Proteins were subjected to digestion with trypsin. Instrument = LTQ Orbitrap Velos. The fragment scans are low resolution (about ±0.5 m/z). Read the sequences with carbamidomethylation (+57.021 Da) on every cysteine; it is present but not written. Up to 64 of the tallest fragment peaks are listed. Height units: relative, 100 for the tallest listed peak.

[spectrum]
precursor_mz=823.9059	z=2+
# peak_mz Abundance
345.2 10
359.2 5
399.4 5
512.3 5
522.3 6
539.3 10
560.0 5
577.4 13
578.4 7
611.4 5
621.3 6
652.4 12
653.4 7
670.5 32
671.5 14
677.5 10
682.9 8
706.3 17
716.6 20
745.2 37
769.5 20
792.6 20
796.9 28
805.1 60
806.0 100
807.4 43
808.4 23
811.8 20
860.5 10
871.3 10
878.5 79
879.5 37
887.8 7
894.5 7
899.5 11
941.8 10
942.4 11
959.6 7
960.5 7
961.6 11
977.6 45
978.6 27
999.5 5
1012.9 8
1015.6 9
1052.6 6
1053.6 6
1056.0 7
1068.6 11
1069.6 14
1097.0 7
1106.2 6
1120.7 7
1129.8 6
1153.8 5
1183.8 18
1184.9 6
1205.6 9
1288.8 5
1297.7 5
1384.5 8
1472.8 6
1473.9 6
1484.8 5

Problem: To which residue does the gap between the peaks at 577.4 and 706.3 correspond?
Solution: They sit 128.9 apart, and that matches glutamate (E) (residue mass 129.0).

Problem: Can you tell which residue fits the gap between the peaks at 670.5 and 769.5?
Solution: A difference of 99.0 is observed; it matches valine (V), residue mass 99.1.

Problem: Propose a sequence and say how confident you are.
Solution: SAGPEDLVATEAM[+15.9949]LAR - 99%

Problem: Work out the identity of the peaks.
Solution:
359.2 → y(3)
539.3 → b(6)-H2O
577.4 → y(5)
652.4 → b(7)-H2O
670.5 → b(7)
671.5 → b(7) iso1
706.3 → y(6)
716.6 → y(13)^2
745.2 → y(14)^2
769.5 → b(8)
807.4 → y(7)
808.4 → y(7) iso1
860.5 → y(8)-H2O
878.5 → y(8)
879.5 → y(8) iso1
959.6 → y(9)-H2O
960.5 → y(9)-NH3
977.6 → y(9)
978.6 → y(9) iso1
1052.6 → b(11)-H2O
1205.6 → y(11)
1288.8 → b(13)
1472.8 → b(15)
1473.9 → b(15) iso1

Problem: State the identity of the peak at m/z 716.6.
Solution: mz=716.6; ion=y(13)^2; description=the last 13 residues (PEDLVATEAMLAR), charge 2+

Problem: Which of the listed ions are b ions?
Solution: b7, b8, b13 and b15.

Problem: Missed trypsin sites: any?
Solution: No, none.

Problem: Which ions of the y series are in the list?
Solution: y3, y5, y6, y7, y8, y9, y11, y13 and y14.